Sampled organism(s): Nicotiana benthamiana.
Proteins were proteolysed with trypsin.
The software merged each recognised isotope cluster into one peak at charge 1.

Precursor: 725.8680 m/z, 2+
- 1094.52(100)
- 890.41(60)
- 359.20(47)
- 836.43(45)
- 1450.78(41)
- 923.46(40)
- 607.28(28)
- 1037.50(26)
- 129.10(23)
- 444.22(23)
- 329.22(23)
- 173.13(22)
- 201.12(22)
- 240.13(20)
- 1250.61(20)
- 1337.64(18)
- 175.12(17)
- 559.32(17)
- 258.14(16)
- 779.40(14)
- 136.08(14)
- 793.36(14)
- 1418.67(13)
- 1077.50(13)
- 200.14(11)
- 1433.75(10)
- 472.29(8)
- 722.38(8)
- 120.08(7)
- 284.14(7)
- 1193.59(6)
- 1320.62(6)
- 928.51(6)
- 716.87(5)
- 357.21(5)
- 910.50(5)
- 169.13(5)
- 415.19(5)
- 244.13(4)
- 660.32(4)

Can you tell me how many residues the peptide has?
It has 15 residues.

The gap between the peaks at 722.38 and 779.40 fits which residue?
The match is glycine (G): gap 57.02, residue mass 57.02.

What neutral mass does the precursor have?
1449.721 Da, calculated as (m/z − 1.00728) × 2.

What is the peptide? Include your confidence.
ISGVGNSGGYSLPSR (confidence 0.99)

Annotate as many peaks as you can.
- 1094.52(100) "y11"
- 890.41(60) "?"
- 359.20(47) "y3"
- 836.43(45) "y8"
- 1450.78(41) "?"
- 923.46(40) "y9"
- 607.28(28) "?"
- 1037.50(26) "y10"
- 129.10(23) "?"
- 444.22(23) "?"
- 329.22(23) "a4"
- 173.13(22) "a2"
- 201.12(22) "b2"
- 240.13(20) "b3-H2O"
- 1250.61(20) "y13"
- 1337.64(18) "y14"
- 175.12(17) "y1"
- 559.32(17) "y5"
- 258.14(16) "b3"
- 779.40(14) "y7"
- 136.08(14) "imm(Y)"
- 793.36(14) "?"
- 1418.67(13) "?"
- 1077.50(13) "y11-NH3"
- 200.14(11) "?"
- 1433.75(10) "?"
- 472.29(8) "y4"
- 722.38(8) "y6"
- 120.08(7) "?"
- 284.14(7) "?"
- 1193.59(6) "y12"
- 1320.62(6) "y14-NH3"
- 928.51(6) "?"
- 716.87(5) "precursor-H2O^2"
- 357.21(5) "b4"
- 910.50(5) "?"
- 169.13(5) "?"
- 415.19(5) "?"
- 244.13(4) "internal SGV"
- 660.32(4) "y14-H2O^2"

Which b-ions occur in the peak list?
b2, b3 and b4.

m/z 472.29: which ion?
Ion y4 is the peak at m/z 472.29: the last 4 residues (LPSR), charge 1+.

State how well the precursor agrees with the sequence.
The calculated value is m/z 725.8679, and the resulting error is +0.2 ppm.